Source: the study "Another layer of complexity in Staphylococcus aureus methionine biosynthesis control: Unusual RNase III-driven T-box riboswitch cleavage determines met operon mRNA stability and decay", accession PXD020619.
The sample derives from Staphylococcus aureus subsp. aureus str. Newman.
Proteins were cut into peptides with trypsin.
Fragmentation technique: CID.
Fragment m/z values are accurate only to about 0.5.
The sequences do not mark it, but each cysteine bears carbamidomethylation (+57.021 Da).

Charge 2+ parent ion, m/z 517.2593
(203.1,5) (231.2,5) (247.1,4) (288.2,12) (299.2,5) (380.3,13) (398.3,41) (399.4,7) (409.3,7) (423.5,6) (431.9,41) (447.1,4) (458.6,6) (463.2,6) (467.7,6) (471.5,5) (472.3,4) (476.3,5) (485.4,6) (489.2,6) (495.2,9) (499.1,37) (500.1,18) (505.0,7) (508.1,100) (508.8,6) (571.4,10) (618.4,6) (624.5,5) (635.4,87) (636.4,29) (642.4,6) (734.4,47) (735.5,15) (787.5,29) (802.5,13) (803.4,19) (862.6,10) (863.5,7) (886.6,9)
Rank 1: unknown